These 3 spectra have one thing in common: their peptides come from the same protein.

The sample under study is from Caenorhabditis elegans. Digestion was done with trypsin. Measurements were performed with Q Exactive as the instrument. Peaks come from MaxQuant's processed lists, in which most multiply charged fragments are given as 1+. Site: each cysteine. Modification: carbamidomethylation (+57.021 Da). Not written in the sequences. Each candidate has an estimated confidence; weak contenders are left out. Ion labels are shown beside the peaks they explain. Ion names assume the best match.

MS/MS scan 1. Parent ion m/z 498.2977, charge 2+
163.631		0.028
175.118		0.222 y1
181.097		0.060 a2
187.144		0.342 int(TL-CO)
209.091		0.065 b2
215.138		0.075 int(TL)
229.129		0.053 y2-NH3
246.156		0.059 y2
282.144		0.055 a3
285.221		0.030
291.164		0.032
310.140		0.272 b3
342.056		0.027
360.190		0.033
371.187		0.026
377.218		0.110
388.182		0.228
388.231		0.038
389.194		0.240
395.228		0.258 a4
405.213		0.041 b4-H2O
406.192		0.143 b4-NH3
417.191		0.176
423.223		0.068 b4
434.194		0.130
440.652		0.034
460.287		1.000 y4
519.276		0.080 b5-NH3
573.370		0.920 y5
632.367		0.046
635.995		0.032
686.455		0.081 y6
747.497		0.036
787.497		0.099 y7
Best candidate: (pyro)-QPTLITLAR
Probability correct: 99%
Runners-up: nothing close

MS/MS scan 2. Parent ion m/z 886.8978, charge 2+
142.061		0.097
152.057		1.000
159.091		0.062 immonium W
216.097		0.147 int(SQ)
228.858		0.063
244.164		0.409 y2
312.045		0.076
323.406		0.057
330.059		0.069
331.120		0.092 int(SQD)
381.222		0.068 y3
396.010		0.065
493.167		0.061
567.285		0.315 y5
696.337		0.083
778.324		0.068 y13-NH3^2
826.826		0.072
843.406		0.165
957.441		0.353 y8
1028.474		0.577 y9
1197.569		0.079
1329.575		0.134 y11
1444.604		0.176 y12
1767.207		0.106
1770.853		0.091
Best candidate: LSQDDWANFEGEHPK
Probability correct: 99%
Runners-up: nothing close

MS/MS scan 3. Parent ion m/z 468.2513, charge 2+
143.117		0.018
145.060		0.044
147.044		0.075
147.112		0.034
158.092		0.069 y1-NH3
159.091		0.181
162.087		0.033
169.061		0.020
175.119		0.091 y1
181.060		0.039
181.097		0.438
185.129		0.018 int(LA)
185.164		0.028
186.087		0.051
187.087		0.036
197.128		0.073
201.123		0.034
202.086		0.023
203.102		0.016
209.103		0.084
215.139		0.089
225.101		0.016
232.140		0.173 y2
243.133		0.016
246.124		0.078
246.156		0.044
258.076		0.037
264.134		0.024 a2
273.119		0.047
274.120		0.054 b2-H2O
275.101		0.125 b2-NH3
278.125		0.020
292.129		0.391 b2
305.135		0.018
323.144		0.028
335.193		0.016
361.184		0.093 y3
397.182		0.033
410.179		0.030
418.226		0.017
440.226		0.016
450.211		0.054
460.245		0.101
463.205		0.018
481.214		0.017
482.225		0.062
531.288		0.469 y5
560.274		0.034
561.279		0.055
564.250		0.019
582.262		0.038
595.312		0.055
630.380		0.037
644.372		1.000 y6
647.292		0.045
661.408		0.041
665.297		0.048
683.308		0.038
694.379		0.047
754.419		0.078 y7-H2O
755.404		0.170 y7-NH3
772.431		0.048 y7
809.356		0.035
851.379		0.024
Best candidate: YQLAVEGR
Probability correct: 99%
Runners-up: nothing close

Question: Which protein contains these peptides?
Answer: Mediator of RNA polymerase II transcription subunit 13 (let-19, Q93442).